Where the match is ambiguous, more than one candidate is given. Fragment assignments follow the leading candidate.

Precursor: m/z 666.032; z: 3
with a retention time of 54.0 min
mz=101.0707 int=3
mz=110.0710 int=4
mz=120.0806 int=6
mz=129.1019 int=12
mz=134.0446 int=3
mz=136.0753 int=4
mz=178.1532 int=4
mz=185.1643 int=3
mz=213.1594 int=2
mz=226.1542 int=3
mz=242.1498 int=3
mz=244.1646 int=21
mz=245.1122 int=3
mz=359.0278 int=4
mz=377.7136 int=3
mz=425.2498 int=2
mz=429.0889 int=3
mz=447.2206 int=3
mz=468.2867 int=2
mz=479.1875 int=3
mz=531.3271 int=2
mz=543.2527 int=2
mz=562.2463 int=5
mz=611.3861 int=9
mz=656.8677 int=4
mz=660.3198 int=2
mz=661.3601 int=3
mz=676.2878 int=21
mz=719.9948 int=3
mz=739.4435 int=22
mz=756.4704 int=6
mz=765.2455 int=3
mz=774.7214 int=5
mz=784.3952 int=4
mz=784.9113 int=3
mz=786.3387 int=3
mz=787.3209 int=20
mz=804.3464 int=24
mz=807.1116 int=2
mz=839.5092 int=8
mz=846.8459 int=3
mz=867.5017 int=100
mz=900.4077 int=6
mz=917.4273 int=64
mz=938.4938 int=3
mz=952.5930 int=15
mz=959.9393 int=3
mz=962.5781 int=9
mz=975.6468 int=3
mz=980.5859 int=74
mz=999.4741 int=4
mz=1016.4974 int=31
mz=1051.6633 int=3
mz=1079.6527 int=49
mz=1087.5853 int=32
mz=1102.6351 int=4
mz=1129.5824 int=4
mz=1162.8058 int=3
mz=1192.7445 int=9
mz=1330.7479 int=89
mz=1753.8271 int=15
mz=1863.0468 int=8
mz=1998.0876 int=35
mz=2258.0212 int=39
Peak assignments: imm Q (101.0707); y1 (134.0446); IV-CO internal (185.1643); IV internal (213.1594); IQ internal (242.1498); b7-H2O++ (425.2498); y4 (447.2206); b9-H2O++ (531.3271); y5 (562.2463); b5 (611.3861); y6 (676.2878); b6 (739.4435); y7-H2O (786.3387); y7-NH3 (787.3209); y7 (804.3464); a7 (839.5092); b7 (867.5017); y8-NH3 (900.4077); y8 (917.4273); a8 (952.5930); b8-H2O (962.5781); b8 (980.5859); y9-NH3 (999.4741); y9 (1016.4974); a9 (1051.6633); b9 (1079.6527); y10 (1129.5824); b10 (1192.7445); b16 (1863.0468)
Likeliest peptide: LDRIIQQIVIQNDKGQD
Match confidence: 99%
Modifications: none
Formula: C85H146N26O29
Calculated monoisotopic mass: 1995.0749 Da
Explained intensity: 60%
Cleavages seen: 10 of 16
From protein: Disheveled-associated activator of morphogenesis 1 (DAAM1, A0A3Q1MPI7)
Location: 441-457
Order taken from the database: L1-I5, K14-Q16

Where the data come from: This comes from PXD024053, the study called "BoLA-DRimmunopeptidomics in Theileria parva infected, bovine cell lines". The sample is from Bos taurus. Immunopeptidomics of Theileria parva-infected bovine lymphocyte cell lines with defined BoLA genotypes, to identify parasite peptides presented by BoLA-I and BoLA-DR as candidate T-cell antigens. These runs hold BoLA-DR (ILA-21) eluted peptides from individual cell lines, split into pooled odd and even HPLC fractions. Undigested sample; no protease applied.